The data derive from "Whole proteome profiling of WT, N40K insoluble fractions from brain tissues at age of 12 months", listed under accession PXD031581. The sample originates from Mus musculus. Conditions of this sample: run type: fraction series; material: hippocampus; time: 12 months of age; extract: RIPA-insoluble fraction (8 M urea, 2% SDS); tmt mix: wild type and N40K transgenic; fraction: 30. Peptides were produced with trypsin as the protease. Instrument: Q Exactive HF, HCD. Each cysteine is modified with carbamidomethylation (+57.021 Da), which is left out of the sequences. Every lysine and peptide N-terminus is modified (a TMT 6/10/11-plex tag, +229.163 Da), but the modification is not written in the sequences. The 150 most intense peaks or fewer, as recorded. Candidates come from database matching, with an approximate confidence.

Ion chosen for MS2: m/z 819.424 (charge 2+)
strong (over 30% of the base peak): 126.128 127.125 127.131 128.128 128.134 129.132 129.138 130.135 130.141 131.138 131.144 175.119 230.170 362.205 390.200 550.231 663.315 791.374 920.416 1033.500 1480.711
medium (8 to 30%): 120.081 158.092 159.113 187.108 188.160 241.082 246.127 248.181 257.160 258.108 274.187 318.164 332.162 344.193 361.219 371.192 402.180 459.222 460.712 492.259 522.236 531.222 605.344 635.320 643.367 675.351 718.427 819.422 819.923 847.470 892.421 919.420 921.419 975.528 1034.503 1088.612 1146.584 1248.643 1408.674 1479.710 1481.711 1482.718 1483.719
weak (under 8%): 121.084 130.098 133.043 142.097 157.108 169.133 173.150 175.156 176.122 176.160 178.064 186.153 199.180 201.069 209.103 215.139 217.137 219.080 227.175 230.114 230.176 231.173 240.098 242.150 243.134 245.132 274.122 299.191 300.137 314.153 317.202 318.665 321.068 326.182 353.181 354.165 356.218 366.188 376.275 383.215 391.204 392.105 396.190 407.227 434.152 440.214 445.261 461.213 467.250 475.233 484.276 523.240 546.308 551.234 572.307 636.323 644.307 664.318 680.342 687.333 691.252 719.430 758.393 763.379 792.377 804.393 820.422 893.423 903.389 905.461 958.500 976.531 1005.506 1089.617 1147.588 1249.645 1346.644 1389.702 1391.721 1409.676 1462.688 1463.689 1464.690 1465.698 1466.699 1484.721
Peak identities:
175.119 → y1
274.187 → y2
361.219 → y3
492.259 → y4
605.344 → y5
718.427 → y6
847.470 → y7
975.528 → y8
1088.612 → y9
1248.643 → y10
390.200 → b1
550.231 → b2
663.315 → b3
791.374 → b4
920.416 → b5
1033.500 → b6
1146.584 → b7
157.108 → y1-H2O
158.092 → y1-NH3
257.160 → y2-NH3
344.193 → y3-NH3
475.233 → y4-NH3
958.500 → y8-NH3
903.389 → b5-NH3
1346.644 → b9-H2O
362.205 → a1
522.236 → a2
635.320 → a3
763.379 → a4
892.421 → a5
1005.506 → a6
819.422 → p²⁺
159.113 → internal-SV-CO
187.108 → internal-SV
199.180 → internal-LL-CO
201.069 → internal-MS-H2O
215.139 → internal-EL-CO
217.137 → internal-LM-CO
219.080 → internal-MS
227.175 → internal-LL
230.114 → internal-QE-CO
240.098 → internal-QE-H2O
242.150 → internal-IQ
243.134 → internal-EL
245.132 → internal-LM
246.127 → internal-CI-CO
258.108 → internal-QE
274.122 → internal-CI
314.153 → internal-LMS-H2O
332.162 → internal-LMS
353.181 → internal-IQE-H2O
356.218 → internal-ELL
371.192 → internal-IQE
402.180 → internal-CIQ
484.276 → internal-IQEL
531.222 → internal-CIQE
133.043 → imm. C(cam)
230.170 → tag ion
126.128 → reporter ion
127.125 → reporter ion
127.131 → reporter ion
128.128 → reporter ion
128.134 → reporter ion
129.132 → reporter ion
129.138 → reporter ion
130.135 → reporter ion
130.141 → reporter ion
131.138 → reporter ion
131.144 → reporter ion
176.122 → y1 M+1
231.173 → tag ion M+1
391.204 → b1 M+1
523.240 → a2 M+1
551.234 → b2 M+1
636.323 → a3 M+1
664.318 → b3 M+1
719.430 → y6 M+1
792.377 → b4 M+1
819.923 → p²⁺ M+1
820.422 → p²⁺ M+2
893.423 → a5 M+1
921.419 → b5 M+1
976.531 → y8 M+1
1034.503 → b6 M+1
1089.617 → y9 M+1
1147.588 → b7 M+1
1249.645 → y10 M+1
Peptide: CCIQELLMSVR
Est. probability: 99%
PTMs: only the fixed ones; Theoretical neutral mass: 1636.8302 Da; Matched intensity: 80%; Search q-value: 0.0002; Observed mass: 1636.833 Da; Residues the ladder does not order: none